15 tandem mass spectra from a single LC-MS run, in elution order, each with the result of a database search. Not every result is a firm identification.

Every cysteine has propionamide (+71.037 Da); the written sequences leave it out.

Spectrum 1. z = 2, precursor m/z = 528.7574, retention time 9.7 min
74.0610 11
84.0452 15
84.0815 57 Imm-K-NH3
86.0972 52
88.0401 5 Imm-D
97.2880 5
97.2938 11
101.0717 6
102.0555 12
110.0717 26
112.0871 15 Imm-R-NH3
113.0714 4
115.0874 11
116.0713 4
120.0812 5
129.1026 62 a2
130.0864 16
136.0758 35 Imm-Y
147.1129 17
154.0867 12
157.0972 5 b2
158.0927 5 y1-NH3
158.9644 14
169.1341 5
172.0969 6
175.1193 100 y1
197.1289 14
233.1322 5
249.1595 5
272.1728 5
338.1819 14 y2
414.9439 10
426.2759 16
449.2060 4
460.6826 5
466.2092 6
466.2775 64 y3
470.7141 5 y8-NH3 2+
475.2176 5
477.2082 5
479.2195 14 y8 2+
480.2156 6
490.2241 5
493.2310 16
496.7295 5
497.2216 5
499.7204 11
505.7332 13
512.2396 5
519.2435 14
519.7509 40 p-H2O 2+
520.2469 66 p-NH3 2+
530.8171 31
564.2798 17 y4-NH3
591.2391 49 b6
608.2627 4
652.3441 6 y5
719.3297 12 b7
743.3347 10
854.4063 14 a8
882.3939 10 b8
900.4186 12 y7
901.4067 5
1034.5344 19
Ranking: {"VGPEADKYR, carrying a sodium ion in place of a proton (+21.982 Da) at an undetermined site": "fairly high"}
Protein: Fibrinogen gamma chain (FGG, P02679)
Position in protein: 293-301

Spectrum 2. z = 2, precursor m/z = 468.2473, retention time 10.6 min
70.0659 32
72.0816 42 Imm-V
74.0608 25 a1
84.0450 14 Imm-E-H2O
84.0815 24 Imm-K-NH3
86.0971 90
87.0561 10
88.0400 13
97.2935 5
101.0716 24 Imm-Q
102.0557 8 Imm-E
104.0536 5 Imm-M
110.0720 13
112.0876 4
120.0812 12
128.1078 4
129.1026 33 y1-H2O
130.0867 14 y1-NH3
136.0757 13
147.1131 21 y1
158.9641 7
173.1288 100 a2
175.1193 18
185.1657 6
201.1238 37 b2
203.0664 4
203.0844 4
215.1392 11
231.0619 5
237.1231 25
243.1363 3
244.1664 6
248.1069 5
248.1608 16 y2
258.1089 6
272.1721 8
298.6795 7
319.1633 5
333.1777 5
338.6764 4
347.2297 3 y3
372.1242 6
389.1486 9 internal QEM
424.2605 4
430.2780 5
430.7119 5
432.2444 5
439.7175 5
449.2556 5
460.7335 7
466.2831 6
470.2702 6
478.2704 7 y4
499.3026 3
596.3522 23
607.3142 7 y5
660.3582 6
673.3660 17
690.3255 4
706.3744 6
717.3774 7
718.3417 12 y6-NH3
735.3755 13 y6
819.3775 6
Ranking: {"TVQEMVTK": "high"}
Backbone bonds with an ion: 6 of 7
Protein: Talin-1 (TLN1, Q9Y490)
Position in protein: 1867-1874

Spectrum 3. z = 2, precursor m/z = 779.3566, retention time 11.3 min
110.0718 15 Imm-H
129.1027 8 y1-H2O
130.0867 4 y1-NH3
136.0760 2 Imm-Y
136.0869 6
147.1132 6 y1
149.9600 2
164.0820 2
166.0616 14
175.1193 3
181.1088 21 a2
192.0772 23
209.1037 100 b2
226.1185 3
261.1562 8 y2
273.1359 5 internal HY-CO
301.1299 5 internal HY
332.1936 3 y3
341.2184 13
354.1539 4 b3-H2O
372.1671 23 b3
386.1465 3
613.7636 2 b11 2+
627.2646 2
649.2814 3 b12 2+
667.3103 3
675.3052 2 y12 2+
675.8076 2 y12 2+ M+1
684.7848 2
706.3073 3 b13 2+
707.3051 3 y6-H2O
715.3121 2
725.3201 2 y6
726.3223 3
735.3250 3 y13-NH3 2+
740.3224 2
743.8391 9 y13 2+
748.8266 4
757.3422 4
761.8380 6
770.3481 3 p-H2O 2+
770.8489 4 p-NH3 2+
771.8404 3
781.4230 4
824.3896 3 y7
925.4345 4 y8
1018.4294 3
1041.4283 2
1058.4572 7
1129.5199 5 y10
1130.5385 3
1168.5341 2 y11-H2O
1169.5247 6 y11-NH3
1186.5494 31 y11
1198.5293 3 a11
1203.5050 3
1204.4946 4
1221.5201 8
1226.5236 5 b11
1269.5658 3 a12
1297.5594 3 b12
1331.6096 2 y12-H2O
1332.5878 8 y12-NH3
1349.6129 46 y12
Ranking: {"AHYGGFTVQNEANK plus a sodium ion in place of a proton (+21.982 Da), site not determined": "fairly high"}
Protein: Fibrinogen beta chain (FGB, P02675)
Position in protein: 354-367

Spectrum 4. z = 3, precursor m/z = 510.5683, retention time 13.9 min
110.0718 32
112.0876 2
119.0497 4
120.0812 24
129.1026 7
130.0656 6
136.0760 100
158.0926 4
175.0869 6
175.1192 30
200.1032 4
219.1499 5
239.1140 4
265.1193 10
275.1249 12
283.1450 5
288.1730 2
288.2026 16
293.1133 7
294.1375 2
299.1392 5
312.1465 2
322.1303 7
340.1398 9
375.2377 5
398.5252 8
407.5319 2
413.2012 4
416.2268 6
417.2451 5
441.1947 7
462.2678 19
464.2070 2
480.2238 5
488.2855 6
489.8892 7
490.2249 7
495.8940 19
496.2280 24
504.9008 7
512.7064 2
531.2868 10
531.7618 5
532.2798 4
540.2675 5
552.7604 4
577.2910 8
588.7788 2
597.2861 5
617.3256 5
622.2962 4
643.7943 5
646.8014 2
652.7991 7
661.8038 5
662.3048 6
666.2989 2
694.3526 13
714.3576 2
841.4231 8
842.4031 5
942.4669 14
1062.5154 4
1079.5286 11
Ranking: unknown

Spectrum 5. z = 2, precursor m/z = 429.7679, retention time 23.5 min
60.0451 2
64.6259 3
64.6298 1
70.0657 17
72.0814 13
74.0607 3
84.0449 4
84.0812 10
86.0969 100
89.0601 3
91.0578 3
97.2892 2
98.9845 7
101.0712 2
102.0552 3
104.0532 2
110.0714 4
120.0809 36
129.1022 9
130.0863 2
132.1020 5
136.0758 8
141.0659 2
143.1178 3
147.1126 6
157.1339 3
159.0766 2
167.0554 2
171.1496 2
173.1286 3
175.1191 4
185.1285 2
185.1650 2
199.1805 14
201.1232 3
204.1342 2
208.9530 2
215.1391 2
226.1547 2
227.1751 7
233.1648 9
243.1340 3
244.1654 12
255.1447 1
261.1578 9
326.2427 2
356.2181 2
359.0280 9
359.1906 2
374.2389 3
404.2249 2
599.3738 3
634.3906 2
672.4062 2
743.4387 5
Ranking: no peptide assigned

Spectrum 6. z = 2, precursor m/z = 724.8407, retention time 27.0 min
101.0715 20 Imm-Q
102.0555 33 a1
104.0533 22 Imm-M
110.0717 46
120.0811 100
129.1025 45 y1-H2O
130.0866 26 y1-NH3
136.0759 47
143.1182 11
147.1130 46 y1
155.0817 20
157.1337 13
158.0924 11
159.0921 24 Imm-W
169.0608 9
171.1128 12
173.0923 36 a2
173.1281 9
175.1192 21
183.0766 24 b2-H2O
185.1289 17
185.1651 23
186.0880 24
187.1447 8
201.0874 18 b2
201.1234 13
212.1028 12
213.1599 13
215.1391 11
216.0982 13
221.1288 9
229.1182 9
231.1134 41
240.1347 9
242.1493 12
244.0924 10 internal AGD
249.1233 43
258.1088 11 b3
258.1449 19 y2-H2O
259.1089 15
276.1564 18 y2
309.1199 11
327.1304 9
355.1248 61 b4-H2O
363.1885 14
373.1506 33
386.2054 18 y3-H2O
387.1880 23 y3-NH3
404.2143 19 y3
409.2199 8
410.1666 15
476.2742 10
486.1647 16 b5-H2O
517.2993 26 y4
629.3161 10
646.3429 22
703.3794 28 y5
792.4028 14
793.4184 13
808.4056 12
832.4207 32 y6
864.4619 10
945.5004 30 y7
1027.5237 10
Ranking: {"EAGDMLEWIQEK": "high"}
Backbone bonds with an ion: 9 of 11
Protein: Spectrin alpha chain, erythrocytic 1 (SPTA1, P02549)
Position in protein: 1090-1101

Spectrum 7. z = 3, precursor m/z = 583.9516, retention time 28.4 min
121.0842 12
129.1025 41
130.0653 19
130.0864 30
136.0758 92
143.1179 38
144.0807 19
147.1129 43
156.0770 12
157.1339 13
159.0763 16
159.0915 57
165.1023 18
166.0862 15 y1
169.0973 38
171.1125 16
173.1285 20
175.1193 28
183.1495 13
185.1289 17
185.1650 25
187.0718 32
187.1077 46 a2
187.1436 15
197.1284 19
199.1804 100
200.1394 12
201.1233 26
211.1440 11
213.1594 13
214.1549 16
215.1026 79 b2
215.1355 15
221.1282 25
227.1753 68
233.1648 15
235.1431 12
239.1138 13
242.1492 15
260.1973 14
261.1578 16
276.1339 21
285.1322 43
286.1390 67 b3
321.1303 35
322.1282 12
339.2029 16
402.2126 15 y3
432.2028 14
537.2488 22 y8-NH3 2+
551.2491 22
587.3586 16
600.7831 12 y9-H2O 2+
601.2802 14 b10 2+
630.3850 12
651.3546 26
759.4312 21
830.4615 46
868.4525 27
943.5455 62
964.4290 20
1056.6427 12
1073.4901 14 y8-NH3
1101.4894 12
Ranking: {"VDAVFQQEHFFHVF": "low"}

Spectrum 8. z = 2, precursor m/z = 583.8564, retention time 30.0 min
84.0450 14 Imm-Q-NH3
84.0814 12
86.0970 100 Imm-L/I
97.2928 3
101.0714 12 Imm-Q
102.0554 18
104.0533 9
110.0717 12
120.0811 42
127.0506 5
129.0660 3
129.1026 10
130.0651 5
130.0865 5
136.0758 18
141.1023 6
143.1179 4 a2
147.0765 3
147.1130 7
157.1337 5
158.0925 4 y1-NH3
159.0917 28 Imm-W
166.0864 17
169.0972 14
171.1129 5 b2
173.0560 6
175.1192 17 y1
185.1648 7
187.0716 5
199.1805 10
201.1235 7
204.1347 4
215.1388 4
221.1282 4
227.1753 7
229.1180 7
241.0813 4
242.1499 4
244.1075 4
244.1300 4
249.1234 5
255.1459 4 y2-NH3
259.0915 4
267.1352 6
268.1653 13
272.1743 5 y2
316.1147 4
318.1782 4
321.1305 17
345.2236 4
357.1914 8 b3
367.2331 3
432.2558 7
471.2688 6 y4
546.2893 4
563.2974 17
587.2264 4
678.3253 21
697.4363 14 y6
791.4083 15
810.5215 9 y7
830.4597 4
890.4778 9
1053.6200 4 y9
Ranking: {"IGWLLLQAPR": "fairly high"}
Backbone bonds with an ion: 7 of 9

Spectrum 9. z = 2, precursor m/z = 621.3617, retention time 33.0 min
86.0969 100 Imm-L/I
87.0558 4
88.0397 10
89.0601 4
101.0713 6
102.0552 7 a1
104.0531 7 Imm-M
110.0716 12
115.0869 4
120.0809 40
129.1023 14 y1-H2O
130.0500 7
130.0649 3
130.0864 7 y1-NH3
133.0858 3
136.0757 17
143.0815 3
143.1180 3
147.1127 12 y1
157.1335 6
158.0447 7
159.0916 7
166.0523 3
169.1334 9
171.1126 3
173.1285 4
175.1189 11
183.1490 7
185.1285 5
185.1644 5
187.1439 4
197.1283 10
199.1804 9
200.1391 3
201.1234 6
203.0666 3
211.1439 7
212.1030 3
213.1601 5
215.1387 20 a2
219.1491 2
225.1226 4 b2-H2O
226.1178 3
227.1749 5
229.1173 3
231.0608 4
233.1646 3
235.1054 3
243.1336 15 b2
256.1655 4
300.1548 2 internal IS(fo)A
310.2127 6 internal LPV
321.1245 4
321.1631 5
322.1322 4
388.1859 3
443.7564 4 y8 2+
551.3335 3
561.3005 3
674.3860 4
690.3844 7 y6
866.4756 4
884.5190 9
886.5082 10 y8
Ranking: {"ELLPVLIS(fo)AMK": "very low"}

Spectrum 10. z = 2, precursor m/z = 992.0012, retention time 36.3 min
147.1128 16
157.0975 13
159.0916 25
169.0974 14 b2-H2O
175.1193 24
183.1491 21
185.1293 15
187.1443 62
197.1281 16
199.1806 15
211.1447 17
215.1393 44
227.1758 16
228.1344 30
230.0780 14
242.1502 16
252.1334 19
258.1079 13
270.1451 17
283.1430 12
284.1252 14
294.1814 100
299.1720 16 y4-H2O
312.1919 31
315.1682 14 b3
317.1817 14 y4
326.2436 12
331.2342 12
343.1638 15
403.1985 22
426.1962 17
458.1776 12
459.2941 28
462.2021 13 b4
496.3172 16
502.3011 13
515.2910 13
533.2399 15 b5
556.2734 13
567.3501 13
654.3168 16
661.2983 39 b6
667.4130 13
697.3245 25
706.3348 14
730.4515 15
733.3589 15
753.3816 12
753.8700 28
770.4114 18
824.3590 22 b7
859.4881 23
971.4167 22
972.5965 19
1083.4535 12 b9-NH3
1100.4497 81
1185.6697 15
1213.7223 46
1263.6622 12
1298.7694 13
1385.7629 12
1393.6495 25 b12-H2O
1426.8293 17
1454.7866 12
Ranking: {"VSQM(ox)AQYFEPLTLAAVGAA": "fairly high"}
Backbone bonds with an ion: 6 of 18
Protein: Talin-1 (TLN1, Q9Y490)
Position in protein: 1731-1749

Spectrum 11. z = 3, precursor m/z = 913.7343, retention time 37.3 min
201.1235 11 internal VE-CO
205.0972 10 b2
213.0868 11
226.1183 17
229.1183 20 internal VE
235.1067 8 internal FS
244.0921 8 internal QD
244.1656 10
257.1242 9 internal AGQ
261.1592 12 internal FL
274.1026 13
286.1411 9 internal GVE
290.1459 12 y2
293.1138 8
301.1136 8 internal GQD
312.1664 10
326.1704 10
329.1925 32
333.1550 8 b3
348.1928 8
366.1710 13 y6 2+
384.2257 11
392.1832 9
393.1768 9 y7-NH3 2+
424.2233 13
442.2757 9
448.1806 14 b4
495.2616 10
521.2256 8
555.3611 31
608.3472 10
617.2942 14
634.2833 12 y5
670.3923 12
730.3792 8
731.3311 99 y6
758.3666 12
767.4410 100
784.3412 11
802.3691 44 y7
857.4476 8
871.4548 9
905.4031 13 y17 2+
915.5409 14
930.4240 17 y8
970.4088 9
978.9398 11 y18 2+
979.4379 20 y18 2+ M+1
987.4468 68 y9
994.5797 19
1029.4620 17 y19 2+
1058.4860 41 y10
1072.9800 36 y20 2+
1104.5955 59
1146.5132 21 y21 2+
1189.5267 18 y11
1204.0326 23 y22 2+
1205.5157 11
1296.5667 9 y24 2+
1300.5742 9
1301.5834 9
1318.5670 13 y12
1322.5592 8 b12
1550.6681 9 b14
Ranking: {"FGQDFSTFLEAGVEMAGQAPSQEDR and a sodium ion in place of a proton (+21.982 Da), position not fixed by the fragments": "fairly high"}
Protein: Talin-1 (TLN1, Q9Y490)
Position in protein: 1274-1298

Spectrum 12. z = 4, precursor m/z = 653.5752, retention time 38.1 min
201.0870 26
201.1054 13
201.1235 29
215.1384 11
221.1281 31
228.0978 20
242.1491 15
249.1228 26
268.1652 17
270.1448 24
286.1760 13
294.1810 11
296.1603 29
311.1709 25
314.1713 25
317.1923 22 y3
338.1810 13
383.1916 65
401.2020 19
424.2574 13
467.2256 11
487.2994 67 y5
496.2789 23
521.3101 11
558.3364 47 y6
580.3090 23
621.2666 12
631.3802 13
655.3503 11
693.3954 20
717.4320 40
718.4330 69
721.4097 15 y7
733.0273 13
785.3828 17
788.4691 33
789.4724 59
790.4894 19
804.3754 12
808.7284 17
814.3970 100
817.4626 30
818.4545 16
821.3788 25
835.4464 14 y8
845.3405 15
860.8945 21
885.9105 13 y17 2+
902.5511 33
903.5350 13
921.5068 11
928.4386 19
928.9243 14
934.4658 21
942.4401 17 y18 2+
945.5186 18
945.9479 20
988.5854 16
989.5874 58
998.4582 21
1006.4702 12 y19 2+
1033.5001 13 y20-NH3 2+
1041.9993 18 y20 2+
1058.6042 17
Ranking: {"AVSSAIAQLLGEVAQGNENYAGIAAR and a calcium ion in place of two protons (+37.947 Da), position not fixed by the fragments": "low"}

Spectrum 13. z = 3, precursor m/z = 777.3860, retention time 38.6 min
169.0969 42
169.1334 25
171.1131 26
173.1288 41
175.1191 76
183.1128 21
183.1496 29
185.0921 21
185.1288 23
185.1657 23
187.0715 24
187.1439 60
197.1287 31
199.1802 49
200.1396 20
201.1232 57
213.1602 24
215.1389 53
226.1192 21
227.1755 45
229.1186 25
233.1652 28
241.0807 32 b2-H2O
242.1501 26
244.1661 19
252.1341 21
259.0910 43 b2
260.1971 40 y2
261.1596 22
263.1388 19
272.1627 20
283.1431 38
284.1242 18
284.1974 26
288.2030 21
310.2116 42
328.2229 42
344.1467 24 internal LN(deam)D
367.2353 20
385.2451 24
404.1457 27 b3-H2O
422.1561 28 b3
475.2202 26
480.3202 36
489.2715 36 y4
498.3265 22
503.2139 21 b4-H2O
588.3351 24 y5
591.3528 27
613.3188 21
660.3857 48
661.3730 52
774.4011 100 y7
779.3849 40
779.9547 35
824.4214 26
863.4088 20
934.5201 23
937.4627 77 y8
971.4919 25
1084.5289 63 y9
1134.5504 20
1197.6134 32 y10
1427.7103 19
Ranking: {"EEYVLN(deam)DIGVIFYGEVNDIK": "fairly high"}
Backbone bonds with an ion: 9 of 19
Protein: Coagulation factor XIII A chain (F13A1, P00488)
Position in protein: 203-222

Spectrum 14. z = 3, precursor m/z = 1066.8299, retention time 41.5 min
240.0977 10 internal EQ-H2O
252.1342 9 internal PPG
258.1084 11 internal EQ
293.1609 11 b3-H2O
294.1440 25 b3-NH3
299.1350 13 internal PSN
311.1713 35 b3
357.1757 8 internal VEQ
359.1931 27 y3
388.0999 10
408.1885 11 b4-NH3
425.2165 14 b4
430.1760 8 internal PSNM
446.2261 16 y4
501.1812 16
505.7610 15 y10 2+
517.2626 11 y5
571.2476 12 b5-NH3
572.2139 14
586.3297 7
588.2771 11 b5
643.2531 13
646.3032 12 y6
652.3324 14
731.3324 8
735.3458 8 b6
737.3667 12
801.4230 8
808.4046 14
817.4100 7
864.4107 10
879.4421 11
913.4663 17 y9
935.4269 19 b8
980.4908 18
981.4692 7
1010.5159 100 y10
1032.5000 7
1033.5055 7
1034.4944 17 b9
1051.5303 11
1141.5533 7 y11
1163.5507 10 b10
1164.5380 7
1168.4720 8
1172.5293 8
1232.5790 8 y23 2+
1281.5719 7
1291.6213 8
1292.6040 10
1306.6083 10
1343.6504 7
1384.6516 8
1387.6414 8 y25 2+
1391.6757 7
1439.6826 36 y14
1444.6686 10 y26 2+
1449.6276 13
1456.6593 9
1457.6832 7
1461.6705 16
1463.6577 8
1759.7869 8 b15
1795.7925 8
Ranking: {"NPVNYFAEVEQIAFDPSNMPPGIEASPDK with a sodium ion in place of a proton (+21.982 Da) (unlocalised)": "fairly high"}
Protein: Catalase (CAT, P04040)
Position in protein: 321-349

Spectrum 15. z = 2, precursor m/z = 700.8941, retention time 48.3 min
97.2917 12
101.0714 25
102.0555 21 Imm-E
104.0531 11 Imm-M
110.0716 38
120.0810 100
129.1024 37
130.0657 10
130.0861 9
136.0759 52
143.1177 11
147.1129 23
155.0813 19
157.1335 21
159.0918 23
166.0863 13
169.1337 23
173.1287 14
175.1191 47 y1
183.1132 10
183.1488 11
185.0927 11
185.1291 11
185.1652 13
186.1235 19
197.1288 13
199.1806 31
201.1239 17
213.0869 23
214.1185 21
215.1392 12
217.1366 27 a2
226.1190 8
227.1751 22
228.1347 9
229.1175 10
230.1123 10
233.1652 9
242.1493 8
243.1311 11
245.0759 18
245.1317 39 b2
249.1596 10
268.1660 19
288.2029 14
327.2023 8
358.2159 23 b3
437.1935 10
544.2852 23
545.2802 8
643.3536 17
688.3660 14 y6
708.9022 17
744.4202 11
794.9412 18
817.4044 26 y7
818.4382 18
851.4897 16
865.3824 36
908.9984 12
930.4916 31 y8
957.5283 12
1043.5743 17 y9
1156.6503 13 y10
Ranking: {"LMLLLEVIS(fo)GER": "medium"}

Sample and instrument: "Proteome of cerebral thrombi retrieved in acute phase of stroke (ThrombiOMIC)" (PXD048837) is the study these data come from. Organism of origin: Homo sapiens. Digestion of the proteins employed trypsin. Mass spectrometer Q Exactive, fragmentation HCD.